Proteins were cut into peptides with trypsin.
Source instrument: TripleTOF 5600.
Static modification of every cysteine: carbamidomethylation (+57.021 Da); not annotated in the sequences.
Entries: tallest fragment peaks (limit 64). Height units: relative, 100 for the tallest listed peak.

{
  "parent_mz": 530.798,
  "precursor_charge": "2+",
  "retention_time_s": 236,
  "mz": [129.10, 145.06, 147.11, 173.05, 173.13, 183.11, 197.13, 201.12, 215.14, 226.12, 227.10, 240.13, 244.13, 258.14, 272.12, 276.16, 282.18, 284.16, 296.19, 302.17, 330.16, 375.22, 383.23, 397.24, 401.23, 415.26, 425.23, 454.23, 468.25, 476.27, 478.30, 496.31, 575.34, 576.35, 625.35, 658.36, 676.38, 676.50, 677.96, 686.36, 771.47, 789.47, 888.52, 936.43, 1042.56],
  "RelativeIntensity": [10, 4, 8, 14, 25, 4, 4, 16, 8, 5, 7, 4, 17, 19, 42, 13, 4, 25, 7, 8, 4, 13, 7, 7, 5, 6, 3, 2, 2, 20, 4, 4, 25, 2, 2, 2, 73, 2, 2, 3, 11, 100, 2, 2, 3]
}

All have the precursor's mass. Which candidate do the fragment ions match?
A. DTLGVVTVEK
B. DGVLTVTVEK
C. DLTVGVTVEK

B = DGVLTVTVEK. b and y ion matches: 7 for A, 9 for B and 7 for C.

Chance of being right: 0.99
Interpreted peaks:
mz,ion
129.10,y1-H2O
147.11,y1
173.13,TV-CO internal
197.13,LT-H2O internal
201.12,TV internal
215.14,LT internal
244.13,a3
258.14,y2-H2O
272.12,b3
276.16,y2
375.22,y3
476.27,y4
575.34,y5
676.38,y6
686.36,b7
789.47,y7